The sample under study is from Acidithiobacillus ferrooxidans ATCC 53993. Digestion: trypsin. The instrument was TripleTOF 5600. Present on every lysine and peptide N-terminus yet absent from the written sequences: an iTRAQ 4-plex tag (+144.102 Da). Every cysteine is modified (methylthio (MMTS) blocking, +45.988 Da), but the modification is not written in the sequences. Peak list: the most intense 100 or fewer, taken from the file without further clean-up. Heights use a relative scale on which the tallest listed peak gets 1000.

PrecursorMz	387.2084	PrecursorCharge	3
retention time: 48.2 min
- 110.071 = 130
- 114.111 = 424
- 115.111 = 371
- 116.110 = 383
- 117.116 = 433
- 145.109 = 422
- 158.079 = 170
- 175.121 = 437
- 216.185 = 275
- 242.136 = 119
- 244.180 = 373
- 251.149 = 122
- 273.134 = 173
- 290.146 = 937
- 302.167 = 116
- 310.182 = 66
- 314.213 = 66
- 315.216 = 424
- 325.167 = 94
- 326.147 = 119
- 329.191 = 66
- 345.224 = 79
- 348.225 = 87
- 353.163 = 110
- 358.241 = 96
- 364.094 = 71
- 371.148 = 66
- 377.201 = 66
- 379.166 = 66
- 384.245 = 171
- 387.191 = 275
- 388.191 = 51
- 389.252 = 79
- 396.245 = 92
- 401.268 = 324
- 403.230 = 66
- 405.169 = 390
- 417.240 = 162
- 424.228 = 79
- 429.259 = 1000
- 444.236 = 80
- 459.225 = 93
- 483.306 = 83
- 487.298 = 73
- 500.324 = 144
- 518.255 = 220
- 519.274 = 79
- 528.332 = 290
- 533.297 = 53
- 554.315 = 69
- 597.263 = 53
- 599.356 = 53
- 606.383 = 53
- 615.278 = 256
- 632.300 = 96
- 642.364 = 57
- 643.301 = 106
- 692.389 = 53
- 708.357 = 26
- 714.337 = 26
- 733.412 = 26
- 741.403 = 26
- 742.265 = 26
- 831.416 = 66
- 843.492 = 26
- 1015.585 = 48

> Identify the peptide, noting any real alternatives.
VANVNLDDR
Est. probability: 0.99

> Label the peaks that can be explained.
175.121: y1
290.146: y2
405.169: y3
518.255: y4
632.300: y5
244.180: b1
315.216: b2
429.259: b3
528.332: b4
642.364: b5
615.278: y5-NH3
714.337: y6-NH3
216.185: a1
401.268: a3
145.109: cleaved tag
114.111: reporter
115.111: reporter
116.110: reporter
117.116: reporter

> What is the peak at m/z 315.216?
The ion at m/z 315.216 is b2, corresponding to the first 2 residues (VA), charge 1+.

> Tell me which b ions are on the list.
b1, b2, b3, b4 and b5.

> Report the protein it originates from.
Ribonuclease R (vacB, B7JBZ2), residues 710 to 718.

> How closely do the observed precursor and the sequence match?
The expected m/z is 387.2111, making the error -7.0 ppm.